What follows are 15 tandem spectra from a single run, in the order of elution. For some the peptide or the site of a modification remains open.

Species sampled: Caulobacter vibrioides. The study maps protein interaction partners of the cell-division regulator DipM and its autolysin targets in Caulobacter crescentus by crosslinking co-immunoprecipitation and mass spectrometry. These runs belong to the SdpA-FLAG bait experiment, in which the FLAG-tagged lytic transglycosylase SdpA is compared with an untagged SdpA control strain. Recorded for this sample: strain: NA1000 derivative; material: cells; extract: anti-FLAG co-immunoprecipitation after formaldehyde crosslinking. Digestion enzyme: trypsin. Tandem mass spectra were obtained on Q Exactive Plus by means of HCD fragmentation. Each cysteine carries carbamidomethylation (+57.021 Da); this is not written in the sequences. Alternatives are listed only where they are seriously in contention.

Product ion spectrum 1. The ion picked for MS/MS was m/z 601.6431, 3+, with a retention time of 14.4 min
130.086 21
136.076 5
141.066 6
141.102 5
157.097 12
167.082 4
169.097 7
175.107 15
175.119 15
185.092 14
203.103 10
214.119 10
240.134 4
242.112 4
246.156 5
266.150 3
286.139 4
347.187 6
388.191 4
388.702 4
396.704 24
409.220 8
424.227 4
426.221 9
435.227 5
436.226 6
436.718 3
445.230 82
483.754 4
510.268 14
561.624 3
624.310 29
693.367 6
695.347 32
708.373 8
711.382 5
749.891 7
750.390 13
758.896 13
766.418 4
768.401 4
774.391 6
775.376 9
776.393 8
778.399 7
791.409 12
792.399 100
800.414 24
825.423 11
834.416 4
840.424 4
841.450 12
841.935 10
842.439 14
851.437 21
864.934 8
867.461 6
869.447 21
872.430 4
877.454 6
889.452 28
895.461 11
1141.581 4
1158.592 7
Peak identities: none made
Best hit: not identified

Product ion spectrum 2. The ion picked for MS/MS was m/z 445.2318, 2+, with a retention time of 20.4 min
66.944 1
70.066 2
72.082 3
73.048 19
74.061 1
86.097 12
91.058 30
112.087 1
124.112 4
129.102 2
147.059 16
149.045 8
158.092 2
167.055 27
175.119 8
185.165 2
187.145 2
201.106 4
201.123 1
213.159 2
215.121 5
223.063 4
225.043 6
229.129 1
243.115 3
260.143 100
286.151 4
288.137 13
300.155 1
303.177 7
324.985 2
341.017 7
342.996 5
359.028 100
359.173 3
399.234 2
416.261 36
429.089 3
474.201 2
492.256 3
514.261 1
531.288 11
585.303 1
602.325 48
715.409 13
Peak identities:
- 175.119: y(1)
- 303.177: y(3)
- 416.261: y(4)
- 531.288: y(5)
- 602.325: y(6)
- 715.409: y(7)
- 288.137: b(2)
- 359.173: b(3)
- 474.201: b(4)
- 158.092: y(1)-17
- 229.129: y(2)-17
- 286.151: y(3)-17
- 399.234: y(4)-17
- 514.261: y(5)-17
- 585.303: y(6)-17
- 147.059: a(1)
- 260.143: a(2)
- 300.155: int(LAD)
- 86.097: immonium L/I
- 112.087: immonium R-17
Best hit: (carb)-MLADIGAR, probability 0.85

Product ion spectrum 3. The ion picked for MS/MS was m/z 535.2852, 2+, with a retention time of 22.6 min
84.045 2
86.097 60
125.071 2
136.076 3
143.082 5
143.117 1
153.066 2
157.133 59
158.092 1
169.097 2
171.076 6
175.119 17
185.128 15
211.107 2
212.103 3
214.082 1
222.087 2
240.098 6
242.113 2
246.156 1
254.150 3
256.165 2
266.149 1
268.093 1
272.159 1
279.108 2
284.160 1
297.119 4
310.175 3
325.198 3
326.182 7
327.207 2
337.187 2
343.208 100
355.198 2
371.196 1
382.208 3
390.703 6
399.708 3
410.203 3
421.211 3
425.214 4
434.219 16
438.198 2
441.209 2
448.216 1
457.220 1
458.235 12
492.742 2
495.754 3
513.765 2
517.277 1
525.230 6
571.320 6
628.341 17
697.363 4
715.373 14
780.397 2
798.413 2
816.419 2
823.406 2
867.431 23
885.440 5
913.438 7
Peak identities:
- 175.119: y(1)
- 246.156: y(2)
- 343.208: y(3)
- 458.235: y(4)
- 571.320: y(5)
- 628.341: y(6)
- 715.373: y(7)
- 798.413: y(8)
- 399.708: y(8)^2
- 885.440: y(9)
- 185.128: b(2)
- 272.159: b(3)
- 355.198: b(4)
- 158.092: y(1)-17
- 325.198: y(3)-18
- 326.182: y(3)-17
- 441.209: y(4)-17
- 697.363: y(7)-18
- 780.397: y(8)-18
- 390.703: y(8)-18^2
- 867.431: y(9)-18
- 434.219: y(9)-18^2
- 254.150: b(3)-18
- 337.187: b(4)-18
- 157.133: a(2)
- 143.082: int(ST(-h2o)-28)
- 153.066: int(ST(-h2o)-18)
- 169.097: int(PA)
- 171.076: int(ST(-h2o))
- 266.149: int(LST(-h2o)-18)
- 284.160: int(LST(-h2o))
- 86.097: immonium L/I
Best hit: ALST(-h2o)SGLDPAR, probability 0.90

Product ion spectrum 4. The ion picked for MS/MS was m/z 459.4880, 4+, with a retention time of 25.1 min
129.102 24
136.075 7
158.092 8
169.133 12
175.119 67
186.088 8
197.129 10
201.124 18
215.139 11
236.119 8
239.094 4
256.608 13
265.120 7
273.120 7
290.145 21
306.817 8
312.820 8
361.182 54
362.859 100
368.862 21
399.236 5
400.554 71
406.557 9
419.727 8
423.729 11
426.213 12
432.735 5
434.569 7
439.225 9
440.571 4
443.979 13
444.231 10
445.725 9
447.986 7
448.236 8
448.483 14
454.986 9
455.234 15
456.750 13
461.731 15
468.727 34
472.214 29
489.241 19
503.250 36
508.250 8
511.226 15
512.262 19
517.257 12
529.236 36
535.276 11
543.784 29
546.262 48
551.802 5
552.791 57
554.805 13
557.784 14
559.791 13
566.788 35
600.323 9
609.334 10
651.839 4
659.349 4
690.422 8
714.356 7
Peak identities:
- 175.119: y(1)
- 290.145: y(2)
- 361.182: y(3)
- 489.241: y(4)
- 399.236: b(3)
- 468.727: b(7)^2
- 312.820: b(7)^3
- 517.257: b(8)^2
- 566.788: b(9)^2
- 158.092: y(1)-17
- 273.120: y(2)-17
- 472.214: y(4)-17
- 236.119: y(4)-18^2
- 511.226: y(9)-17^2
- 508.250: b(8)-18^2
- 557.784: b(9)-18^2
- 215.139: a(2)
- 454.986: prec-18^4
- 455.234: prec-17^4
Best hit: EIRLERDPVITQADR, carrying an aluminium ion in place of three protons (+23.958 Da) at an undetermined site, probability 0.90

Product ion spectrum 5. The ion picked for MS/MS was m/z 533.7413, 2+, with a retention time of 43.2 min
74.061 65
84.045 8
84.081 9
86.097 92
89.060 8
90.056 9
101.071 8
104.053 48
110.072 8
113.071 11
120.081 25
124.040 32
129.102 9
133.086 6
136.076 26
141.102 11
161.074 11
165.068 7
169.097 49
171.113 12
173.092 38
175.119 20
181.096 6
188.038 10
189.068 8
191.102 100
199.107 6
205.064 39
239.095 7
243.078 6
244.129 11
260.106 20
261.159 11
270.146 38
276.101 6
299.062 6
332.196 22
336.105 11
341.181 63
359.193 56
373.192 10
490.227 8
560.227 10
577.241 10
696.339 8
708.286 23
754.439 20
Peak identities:
- 90.056: y(1)
- 191.102: y(2)
- 359.193: y(4)
- 490.227: y(5)
- 205.064: b(2)
- 336.105: b(3)
- 577.241: b(5)
- 708.286: b(6)
- 173.092: y(2)-18
- 244.129: y(3)-18
- 341.181: y(4)-18
- 560.227: b(5)-17
- 141.102: int(PA-28)
- 169.097: int(PA)
- 260.106: int(MQ)
- 270.146: int(PAT)
- 373.192: int(MQL)
- 74.061: immonium T
- 84.045: immonium Q-17
- 86.097: immonium L/I
- 101.071: immonium Q
- 104.053: immonium M
Best hit: GM(ox)MQLMPATA, probability 0.85; alternatively GMM(ox)QLMPATA, probability 0.10
Too few site-determining ions to place the modification firmly.

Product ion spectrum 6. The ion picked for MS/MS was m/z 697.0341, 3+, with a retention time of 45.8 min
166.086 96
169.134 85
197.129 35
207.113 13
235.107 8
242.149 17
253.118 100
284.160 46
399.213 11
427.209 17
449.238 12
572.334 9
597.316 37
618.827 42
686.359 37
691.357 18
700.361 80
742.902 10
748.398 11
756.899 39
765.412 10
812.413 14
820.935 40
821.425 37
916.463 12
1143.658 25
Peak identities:
- 166.086: y(1)
- 253.118: y(2)
- 449.238: y(4)
- 427.209: b(4)
- 597.316: b(6)
- 618.827: b(13)^2
- 700.361: b(14)^2
- 756.899: b(15)^2
- 820.935: b(16)^2
- 235.107: y(2)-18
- 748.398: b(15)-17^2
- 812.413: b(16)-17^2
- 399.213: a(4)
- 691.357: prec-17^3
- 169.134: int(PV-28)
- 197.129: int(PV)
- 242.149: int(LQ)
- 284.160: int(PVS)
Best hit: FAAHGLKPAGTQGYLQPVSF, probability 0.90

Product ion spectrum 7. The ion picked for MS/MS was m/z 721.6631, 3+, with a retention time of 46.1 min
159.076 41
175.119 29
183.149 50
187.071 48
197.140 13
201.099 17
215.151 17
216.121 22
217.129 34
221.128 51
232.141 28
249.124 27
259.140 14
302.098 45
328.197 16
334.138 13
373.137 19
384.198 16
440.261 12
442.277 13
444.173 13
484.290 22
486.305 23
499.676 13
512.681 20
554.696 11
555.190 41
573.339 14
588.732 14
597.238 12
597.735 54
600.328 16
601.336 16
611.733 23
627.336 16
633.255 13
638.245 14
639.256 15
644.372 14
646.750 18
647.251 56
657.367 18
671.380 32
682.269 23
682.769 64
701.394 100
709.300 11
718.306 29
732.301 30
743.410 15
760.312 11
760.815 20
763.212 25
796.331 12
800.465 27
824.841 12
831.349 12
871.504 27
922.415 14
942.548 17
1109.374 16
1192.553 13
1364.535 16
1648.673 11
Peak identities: none made
Best hit: none found

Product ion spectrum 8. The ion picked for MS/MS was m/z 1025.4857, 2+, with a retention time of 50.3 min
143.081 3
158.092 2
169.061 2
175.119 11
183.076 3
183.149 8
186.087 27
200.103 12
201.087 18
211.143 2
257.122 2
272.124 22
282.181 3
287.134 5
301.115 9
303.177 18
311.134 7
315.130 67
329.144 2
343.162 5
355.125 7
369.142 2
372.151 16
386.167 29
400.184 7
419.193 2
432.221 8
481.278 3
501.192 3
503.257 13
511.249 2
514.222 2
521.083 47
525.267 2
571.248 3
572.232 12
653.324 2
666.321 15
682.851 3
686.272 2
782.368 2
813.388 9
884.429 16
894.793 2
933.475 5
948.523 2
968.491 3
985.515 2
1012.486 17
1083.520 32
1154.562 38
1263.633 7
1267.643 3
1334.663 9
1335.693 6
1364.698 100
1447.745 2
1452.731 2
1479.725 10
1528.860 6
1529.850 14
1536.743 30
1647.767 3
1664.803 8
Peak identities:
- 175.119: y(1)
- 303.177: y(3)
- 432.221: y(4)
- 503.257: y(5)
- 666.321: y(6)
- 813.388: y(7)
- 884.429: y(8)
- 1012.486: y(9)
- 1083.520: y(10)
- 1154.562: y(11)
- 1267.643: y(12)
- 1364.698: y(13)
- 682.851: y(13)^2
- 1479.725: y(14)
- 1536.743: y(15)
- 1664.803: y(16)
- 186.087: b(2)
- 315.130: b(3)
- 386.167: b(4)
- 514.222: b(5)
- 571.248: b(6)
- 686.272: b(7)
- 1647.767: y(16)-17
- 158.092: a(2)
- 287.134: a(3)
- 143.081: int(AA)
- 183.076: int(AE-18)
- 183.149: int(PI-28)
- 200.103: int(AQ)
- 201.087: int(AE)
- 211.143: int(PI)
- 257.122: int(AQG)
- 272.124: int(AEA)
- 282.181: int(PIA)
- 301.115: int(QGD)
- 311.134: int(EAQ-18)
- 329.144: int(EAQ)
- 372.151: int(AQGD)
- 400.184: int(AEAQ)
- 481.278: int(PIAAQ)
Best hit: (carb)-AAEAQGDPIAAQAFYAEGAR, probability 0.85

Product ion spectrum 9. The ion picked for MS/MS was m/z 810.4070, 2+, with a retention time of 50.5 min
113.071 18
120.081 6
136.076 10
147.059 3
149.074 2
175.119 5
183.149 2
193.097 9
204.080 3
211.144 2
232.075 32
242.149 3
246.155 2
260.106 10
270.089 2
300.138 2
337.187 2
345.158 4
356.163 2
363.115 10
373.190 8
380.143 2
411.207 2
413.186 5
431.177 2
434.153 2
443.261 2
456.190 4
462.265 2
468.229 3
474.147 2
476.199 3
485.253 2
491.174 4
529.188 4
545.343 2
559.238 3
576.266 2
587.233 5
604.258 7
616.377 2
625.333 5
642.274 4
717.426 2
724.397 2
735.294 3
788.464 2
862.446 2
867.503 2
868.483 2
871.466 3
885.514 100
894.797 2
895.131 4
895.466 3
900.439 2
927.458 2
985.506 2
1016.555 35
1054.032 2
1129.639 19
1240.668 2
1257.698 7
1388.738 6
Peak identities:
- 175.119: y(1)
- 246.155: y(2)
- 545.343: y(5)
- 616.377: y(6)
- 717.426: y(7)
- 788.464: y(8)
- 885.514: y(9)
- 443.261: y(9)^2
- 1016.555: y(10)
- 1129.639: y(11)
- 1257.698: y(12)
- 1388.738: y(13)
- 232.075: b(2)
- 363.115: b(3)
- 491.174: b(4)
- 604.258: b(5)
- 735.294: b(6)
- 867.503: y(9)-18
- 868.483: y(9)-17
- 1240.668: y(12)-17
- 474.147: b(4)-17
- 587.233: b(5)-17
- 204.080: a(2)
- 576.266: a(5)
- 242.149: int(QL)
- 260.106: int(MQ)
- 300.138: int(MPA)
- 373.190: int(MQL)
Best hit: (carb)-GMMQLMPATASLVAR, probability 0.80

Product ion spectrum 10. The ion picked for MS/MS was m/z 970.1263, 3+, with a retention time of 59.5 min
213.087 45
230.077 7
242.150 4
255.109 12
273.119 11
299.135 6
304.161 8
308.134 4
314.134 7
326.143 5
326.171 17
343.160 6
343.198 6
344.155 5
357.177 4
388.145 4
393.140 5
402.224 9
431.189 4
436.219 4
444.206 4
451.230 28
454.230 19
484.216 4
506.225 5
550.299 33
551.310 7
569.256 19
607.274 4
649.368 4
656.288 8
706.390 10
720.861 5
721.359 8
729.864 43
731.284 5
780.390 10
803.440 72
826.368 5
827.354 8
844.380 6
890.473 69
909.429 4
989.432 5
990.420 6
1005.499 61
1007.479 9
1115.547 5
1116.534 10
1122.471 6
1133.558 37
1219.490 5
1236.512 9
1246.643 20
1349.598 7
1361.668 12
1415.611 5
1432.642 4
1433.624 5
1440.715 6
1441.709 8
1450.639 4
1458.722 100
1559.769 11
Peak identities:
- 304.161: y(2)
- 451.230: y(3)
- 550.299: y(4)
- 649.368: y(5)
- 706.390: y(6)
- 803.440: y(7)
- 402.224: y(7)^2
- 890.473: y(8)
- 1005.499: y(9)
- 1133.558: y(10)
- 1246.643: y(11)
- 1361.668: y(12)
- 1458.722: y(13)
- 729.864: y(13)^2
- 1559.769: y(14)
- 780.390: y(14)^2
- 273.119: b(3)
- 344.155: b(4)
- 431.189: b(5)
- 844.380: b(9)
- 1122.471: b(11)
- 1236.512: b(12)
- 1349.598: b(13)
- 1450.639: b(14)
- 1115.547: y(10)-18
- 1116.534: y(10)-17
- 1440.715: y(13)-18
- 720.861: y(13)-18^2
- 255.109: b(3)-18
- 326.143: b(4)-18
- 484.216: b(6)-18
- 826.368: b(9)-18
- 827.354: b(9)-17
- 989.432: b(10)-18
- 990.420: b(10)-17
- 1219.490: b(12)-17
- 1432.642: b(14)-18
- 1433.624: b(14)-17
- 213.087: int(PD)
- 230.077: int(ND)
- 242.150: int(LQ)
- 314.134: int(TPD)
- 326.171: int(PDL)
- 343.160: int(NDL)
- 357.177: int(DLQ)
- 388.145: int(SAND)
- 393.140: int(YN(deam)N)
- 444.206: int(N(deam)NLT)
- 454.230: int(PDLQ)
- 506.225: int(NDLY)
- 569.256: int(PDLQD)
- 656.288: int(PDLQDS)
- 721.359: y(13)-18^2 iso1
- 1441.709: y(13)-18 iso1
Best hit: ANSASANDLYN(deam)NLTPDLQDSPGVVFER, probability 0.90; alternatively ANSASANDLYNN(deam)LTPDLQDSPGVVFER, probability 0.10
Too few site-determining ions to place the modification firmly.

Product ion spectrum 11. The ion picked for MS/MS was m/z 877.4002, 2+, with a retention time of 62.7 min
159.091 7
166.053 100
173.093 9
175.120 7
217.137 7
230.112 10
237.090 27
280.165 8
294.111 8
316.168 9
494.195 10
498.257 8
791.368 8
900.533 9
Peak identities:
- 166.053: y(1)
- 237.090: y(2)
- 294.111: y(3)
- 494.195: y(5)
- 316.168: b(3)
- 173.093: y(2)-64
- 230.112: y(3)-64
- 217.137: a(2)
- 498.257: int(PVTAE)
- 159.091: immonium W
Best hit: MIAWFGGAEPVTAEGAM(ox), probability 0.90

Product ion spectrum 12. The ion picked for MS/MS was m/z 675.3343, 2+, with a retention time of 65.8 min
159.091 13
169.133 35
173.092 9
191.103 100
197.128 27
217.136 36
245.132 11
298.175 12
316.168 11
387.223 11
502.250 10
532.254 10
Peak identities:
- 191.103: y(2)
- 387.223: y(4)
- 245.132: b(2)
- 316.168: b(3)
- 502.250: b(4)
- 173.092: y(2)-18
- 217.136: a(2)
- 169.133: int(PV-28)
- 197.128: int(PV)
- 298.175: int(PVT)
- 159.091: immonium W
Best hit: MIAWFGGAEPVTA, probability 0.85

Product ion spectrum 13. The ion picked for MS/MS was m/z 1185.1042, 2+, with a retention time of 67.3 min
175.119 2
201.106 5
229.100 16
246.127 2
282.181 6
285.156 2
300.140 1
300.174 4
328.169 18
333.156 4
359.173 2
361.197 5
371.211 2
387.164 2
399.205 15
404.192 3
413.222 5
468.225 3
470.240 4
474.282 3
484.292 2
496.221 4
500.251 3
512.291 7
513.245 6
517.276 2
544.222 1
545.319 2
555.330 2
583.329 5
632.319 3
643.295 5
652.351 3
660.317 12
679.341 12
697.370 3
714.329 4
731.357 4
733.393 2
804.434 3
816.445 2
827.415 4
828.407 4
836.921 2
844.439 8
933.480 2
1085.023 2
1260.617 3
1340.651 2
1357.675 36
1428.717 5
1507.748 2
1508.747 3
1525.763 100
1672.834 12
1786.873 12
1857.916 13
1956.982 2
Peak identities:
- 175.119: y(1)
- 361.197: y(2)
- 474.282: y(3)
- 545.319: y(4)
- 733.393: y(6)
- 804.434: y(7)
- 933.480: y(8)
- 1260.617: y(11)
- 1357.675: y(12)
- 679.341: y(12)^2
- 1428.717: y(13)
- 1525.763: y(14)
- 1672.834: y(15)
- 836.921: y(15)^2
- 1786.873: y(16)
- 1857.916: y(17)
- 1956.982: y(18)
- 282.181: b(3)
- 413.222: b(4)
- 512.291: b(5)
- 583.329: b(6)
- 697.370: b(7)
- 844.439: b(8)
- 1340.651: y(12)-17
- 1507.748: y(14)-18
- 1508.747: y(14)-17
- 828.407: y(15)-17^2
- 827.415: b(8)-17
- 484.292: a(5)
- 555.330: a(6)
- 816.445: a(8)
- 201.106: int(PM-28)
- 229.100: int(PM)
- 285.156: int(VAN)
- 328.169: int(PMV)
- 333.156: int(ANF)
- 359.173: int(NFP)
- 371.211: int(AIW)
- 399.205: int(PMVA)
- 660.317: int(PMVANF)
Best hit: ALPMVANFPAPPTEEASTAIWR, probability 0.99

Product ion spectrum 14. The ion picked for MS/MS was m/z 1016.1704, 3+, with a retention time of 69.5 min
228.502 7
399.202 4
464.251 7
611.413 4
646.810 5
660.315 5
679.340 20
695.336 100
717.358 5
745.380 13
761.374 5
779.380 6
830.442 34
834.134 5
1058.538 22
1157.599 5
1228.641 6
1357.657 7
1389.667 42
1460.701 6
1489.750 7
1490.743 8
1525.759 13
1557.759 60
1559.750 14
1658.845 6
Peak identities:
- 646.810: y(11)^2
- 1389.667: y(12)
- 695.336: y(12)^2
- 1460.701: y(13)
- 1557.759: y(14)
- 779.380: y(14)^2
- 717.358: b(7)
- 830.442: b(8)
- 464.251: b(9)^2
- 1058.538: b(10)
- 1157.599: b(11)
- 1228.641: b(12)
- 1489.750: b(14)
- 745.380: b(14)^2
- 399.202: int(PMVA)
- 660.315: int(PMVANF)
- 1490.743: b(14) iso1
Best hit: KGMDTLALPMVANFPAPPTEEASTAIW(diox)R, probability 0.35

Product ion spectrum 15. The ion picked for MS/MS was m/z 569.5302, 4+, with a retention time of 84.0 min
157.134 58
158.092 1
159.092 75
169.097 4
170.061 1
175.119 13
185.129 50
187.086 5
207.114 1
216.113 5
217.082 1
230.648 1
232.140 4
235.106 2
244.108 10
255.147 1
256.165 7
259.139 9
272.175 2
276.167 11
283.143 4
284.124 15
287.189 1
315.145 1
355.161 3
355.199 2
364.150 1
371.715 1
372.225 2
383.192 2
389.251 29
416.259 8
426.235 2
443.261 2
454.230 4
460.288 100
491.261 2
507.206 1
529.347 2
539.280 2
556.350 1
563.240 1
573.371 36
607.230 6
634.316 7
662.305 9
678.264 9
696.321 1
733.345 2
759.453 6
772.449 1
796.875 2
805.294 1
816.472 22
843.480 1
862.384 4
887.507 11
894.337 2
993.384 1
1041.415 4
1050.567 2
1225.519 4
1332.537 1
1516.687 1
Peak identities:
- 175.119: y(1)
- 276.167: y(2)
- 389.251: y(3)
- 460.288: y(4)
- 230.648: y(4)^2
- 573.371: y(5)
- 287.189: y(5)^2
- 759.453: y(6)
- 816.472: y(7)
- 887.507: y(8)
- 1050.567: y(9)
- 185.129: b(2)
- 256.165: b(3)
- 563.240: b(6)
- 662.305: b(7)
- 733.345: b(8)
- 862.384: b(9)
- 1225.519: b(12)
- 158.092: y(1)-17
- 259.139: y(2)-17
- 372.225: y(3)-17
- 443.261: y(4)-17
- 556.350: y(5)-17
- 371.715: y(6)-17^2
- 157.134: a(2)
- 634.316: a(7)
- 169.097: int(AP)
- 207.114: int(YA-28)
- 216.113: int(GW-28)
- 217.082: int(ES)
- 235.106: int(YA)
- 244.108: int(GW)
- 315.145: int(AGW)
- 364.150: int(SEF)
- 607.230: int(PAD(al)VAE)
- 159.092: immonium W
Best hit: ALAPADVAESEFYAGWIALTR with an aluminium ion in place of three protons (+23.958 Da); the site is not settled, probability 0.90